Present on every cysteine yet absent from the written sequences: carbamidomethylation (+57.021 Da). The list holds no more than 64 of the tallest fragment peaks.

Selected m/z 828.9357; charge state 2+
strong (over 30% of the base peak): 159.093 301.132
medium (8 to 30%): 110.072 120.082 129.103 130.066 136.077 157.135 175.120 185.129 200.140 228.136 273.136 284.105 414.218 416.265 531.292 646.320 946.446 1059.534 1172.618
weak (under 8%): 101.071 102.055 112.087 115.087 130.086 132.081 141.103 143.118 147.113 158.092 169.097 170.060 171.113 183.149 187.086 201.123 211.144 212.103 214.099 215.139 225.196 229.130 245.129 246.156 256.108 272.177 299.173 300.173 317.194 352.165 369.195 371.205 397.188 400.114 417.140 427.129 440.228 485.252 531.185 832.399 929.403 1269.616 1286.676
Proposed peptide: AIWNIINWDDVAAR - secure, 99%
Modified residues: none | Theoretical neutral mass: 1655.8420 Da | Mass error: +9.0 ppm | Share of listed intensity explained: 70% | Cleavages seen: 12 of 13 | Measured neutral mass: 1655.857 Da | Order not fixed by the main ion series: A1-I2
Fragment matches:
ion	m/z
imm(R-17)	112.09
int(VA-28)	143.12
a2	157.14
y1-17	158.09
imm(W)	159.09
int(VA)	171.11
y1	175.12
b2	185.13
int(NI-28)	200.14
int(NI)	228.14
y2-17	229.13
y2	246.16
int(WN-28)	273.14
y3-17	300.17
int(WN)	301.13
y3	317.19
b3	371.21
int(IWN)	414.22
y4	416.27
int(WDD)	417.14
b4	485.25
int(NWDD)	531.19
y5	531.29
y6	646.32
y7	832.40
y8-17	929.40
y8	946.45
y9	1059.53
y10	1172.62
y11-17	1269.62
y11	1286.68

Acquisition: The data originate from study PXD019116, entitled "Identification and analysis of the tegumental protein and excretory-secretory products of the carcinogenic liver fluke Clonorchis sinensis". Species listed for the study: Rattus norvegicus and Clonorchis sinensis. The sample: time: adult stage. Proteolytic enzyme: trypsin. The instrument used was LTQ Orbitrap Elite.